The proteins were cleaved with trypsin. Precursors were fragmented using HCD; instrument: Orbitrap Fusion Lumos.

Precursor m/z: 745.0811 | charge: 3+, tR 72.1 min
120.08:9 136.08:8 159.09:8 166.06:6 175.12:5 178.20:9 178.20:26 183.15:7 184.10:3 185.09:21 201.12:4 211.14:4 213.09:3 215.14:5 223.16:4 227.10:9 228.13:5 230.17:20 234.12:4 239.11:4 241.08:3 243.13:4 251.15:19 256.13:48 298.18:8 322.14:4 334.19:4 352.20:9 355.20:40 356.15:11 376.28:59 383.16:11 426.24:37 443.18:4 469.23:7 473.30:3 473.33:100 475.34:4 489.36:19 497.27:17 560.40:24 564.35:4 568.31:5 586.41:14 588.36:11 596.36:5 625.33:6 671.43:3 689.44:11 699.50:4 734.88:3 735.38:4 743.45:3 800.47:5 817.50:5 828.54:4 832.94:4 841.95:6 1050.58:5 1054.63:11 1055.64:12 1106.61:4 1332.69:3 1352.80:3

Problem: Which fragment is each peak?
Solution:
376.28	y1
473.33	y2
586.41	y3
699.50	y4
828.54	y5
1054.63	y7
185.09	b2
256.13	b3
355.20	b4
426.24	b5
497.27	b6
568.31	b7
625.33	b8
735.38	b10-H2O
228.13	a3
183.15	internal PL-CO
201.12	internal LS
211.14	internal PL
215.14	internal EL-CO
227.10	internal EP
243.13	internal EL
298.18	internal PLS
356.15	internal PEE
443.18	internal SPEE
469.23	internal PEEL
230.17	whole tag
1055.64	y7 iso1

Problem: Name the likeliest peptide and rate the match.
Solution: (+42.01)-AAAVAAAGAGEPLSPEELLPK(+229.16) (0.99)